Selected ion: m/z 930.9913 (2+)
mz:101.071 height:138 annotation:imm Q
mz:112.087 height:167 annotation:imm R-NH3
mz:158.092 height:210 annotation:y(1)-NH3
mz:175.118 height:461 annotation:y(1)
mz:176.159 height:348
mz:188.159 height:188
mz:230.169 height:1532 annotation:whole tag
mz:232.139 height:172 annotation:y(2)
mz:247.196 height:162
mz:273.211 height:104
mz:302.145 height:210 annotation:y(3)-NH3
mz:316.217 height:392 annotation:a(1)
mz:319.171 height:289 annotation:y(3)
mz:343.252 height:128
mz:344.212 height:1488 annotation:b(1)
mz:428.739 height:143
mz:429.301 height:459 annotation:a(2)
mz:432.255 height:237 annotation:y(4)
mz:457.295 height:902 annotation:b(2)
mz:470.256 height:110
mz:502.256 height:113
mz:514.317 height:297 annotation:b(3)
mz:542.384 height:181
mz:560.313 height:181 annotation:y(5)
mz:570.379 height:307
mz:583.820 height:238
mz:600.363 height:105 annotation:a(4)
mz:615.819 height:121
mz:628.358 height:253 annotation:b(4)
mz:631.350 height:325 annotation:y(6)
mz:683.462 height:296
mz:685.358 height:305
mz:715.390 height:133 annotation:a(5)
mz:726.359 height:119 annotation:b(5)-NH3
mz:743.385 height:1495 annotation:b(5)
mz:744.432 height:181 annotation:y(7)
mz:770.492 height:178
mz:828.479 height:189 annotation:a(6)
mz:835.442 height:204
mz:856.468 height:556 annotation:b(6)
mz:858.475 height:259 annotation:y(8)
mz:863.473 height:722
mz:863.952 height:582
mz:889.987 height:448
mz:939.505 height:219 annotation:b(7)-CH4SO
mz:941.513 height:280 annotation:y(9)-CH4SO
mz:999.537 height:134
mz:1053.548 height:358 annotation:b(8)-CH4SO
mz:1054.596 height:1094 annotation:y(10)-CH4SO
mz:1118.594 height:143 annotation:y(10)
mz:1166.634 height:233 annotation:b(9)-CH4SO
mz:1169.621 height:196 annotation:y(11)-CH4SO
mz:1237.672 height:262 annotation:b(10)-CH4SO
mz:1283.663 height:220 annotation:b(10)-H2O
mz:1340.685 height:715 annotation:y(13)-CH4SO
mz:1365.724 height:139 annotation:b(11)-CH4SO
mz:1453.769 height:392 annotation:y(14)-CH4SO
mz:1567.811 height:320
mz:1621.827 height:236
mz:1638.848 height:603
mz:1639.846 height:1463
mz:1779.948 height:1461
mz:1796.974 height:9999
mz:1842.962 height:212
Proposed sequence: [TMT6plex]-NLGNDLM[Oxidation]NLAQLSGR
Match confidence: very high
Formula: C74[13C]4H134N23[15N]O26S
Calculated monoisotopic mass: 1859.9726 Da
Precursor mass error: -2.5 ppm
Intensity explained: 44%
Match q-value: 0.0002
Neutral mass: 1859.968 Da
Order not shown by the fragments: none

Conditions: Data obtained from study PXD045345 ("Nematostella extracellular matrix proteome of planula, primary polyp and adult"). The biological material was derived from Nematostella vectensis. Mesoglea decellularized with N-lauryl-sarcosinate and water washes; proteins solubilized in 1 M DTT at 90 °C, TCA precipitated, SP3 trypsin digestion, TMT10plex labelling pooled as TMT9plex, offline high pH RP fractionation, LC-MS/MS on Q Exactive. Conditions of this sample: material: decellularized mesoglea (extracellular matrix). The proteins were cleaved with trypsin. Acquired on Q Exactive.